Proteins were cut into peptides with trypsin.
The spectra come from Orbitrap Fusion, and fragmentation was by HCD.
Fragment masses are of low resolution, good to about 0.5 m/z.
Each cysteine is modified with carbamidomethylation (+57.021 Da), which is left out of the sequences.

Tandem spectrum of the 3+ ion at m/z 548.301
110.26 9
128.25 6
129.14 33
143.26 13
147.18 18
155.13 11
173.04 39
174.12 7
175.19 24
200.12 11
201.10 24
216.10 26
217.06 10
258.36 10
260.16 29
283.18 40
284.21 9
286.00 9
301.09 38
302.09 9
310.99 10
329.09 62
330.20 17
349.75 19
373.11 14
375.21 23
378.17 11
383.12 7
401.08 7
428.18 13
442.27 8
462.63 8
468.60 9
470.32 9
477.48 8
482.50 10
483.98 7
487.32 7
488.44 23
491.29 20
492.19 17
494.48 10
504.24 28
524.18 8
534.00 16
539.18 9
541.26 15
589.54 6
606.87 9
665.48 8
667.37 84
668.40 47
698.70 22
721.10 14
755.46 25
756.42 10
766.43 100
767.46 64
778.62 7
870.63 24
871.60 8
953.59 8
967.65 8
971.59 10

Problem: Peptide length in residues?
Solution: Residues: 16.

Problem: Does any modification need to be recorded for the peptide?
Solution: No, none to report.

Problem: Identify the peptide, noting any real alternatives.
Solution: VTEAASLTDGPILDLK
Confidence: 0.99
Close rivals: none in contention

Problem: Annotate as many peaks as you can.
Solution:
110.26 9 ?
128.25 6 ?
129.14 33 y1-H2O
143.26 13 ?
147.18 18 y1
155.13 11 ?
173.04 39 a2
174.12 7 ?
175.19 24 ?
200.12 11 ?
201.10 24 b2
216.10 26 ?
217.06 10 ?
258.36 10 ?
260.16 29 y2
283.18 40 ?
284.21 9 ?
286.00 9 ?
301.09 38 y5++
302.09 9 ?
310.99 10 ?
329.09 62 ?
330.20 17 ?
349.75 19 y6++
373.11 14 ?
375.21 23 y3
378.17 11 ?
383.12 7 ?
401.08 7 b4
428.18 13 ?
442.27 8 ?
462.63 8 ?
468.60 9 ?
470.32 9 y4-H2O
477.48 8 y9-H2O++
482.50 10 ?
483.98 7 ?
487.32 7 ?
488.44 23 y4
491.29 20 ?
492.19 17 ?
494.48 10 ?
504.24 28 ?
524.18 8 ?
534.00 16 y10-H2O++
539.18 9 ?
541.26 15 b6-H2O
589.54 6 ?
606.87 9 ?
665.48 8 ?
667.37 84 ?
668.40 47 ?
698.70 22 ?
721.10 14 ?
755.46 25 y7
756.42 10 y7 iso1
766.43 100 ?
767.46 64 ?
778.62 7 ?
870.63 24 y8
871.60 8 y8 iso1
953.59 8 y9-H2O
967.65 8 ?
971.59 10 y9

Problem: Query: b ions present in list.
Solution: b2 and b4.

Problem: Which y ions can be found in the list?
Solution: y1, y2, y3, y4, y5, y6, y7, y8 and y9.

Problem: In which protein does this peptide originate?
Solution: Translation initiation factor 2 (KEC54_03975, A0AAX3WIZ5), residues 247 to 262; the same sequence is also encoded elsewhere (other genes: 1).